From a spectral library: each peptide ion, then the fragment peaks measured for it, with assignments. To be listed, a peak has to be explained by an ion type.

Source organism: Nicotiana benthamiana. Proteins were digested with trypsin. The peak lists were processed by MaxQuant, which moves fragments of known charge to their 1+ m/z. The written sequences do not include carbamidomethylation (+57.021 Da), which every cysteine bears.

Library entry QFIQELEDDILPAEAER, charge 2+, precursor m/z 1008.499
101.071/4.7 a1
120.081/2.3 immonium F
175.119/6.3 y1
242.150/6.8 int IQ
243.133/2.3 int EL
248.139/13.5 a2
258.106/12.6 int QE
258.123/4.7 b2-H2O
276.134/23.5 b2
372.191/9.6 b3-NH3
375.198/9.7 y3
389.217/21.3 b3
499.266/4.0 b4-H2O
500.249/8.7 b4-NH3
504.240/3.7 y4
517.276/3.5 b4
518.258/2.6 int FIQE
575.278/3.5 y5
620.297/3.6 y11-H2O++
628.307/4.3 b5-H2O
646.318/8.8 b5
655.304/2.8 y6-NH3
672.330/100.0 y6
741.390/2.3 b6-H2O
742.377/7.1 b6-NH3
759.401/5.8 b6
785.414/33.9 y7
871.422/3.1 b7-NH3
888.446/2.9 b7
898.498/14.9 y8
985.462/2.4 b8-H2O
1013.525/17.9 y9
1100.486/3.7 b9-H2O
1118.499/6.1 b9
1128.551/34.5 y10
1231.585/5.5 b10
1239.582/5.7 y11-H2O
1257.594/50.2 y11
1326.653/3.9 b11-H2O
1370.679/40.6 y12
1481.711/6.0 y13-H2O
1499.720/31.4 y13
1609.765/3.9 y14-H2O
1610.758/13.9 y14-NH3
1627.779/22.8 y14
1740.862/12.5 y15
Match confidence: 99%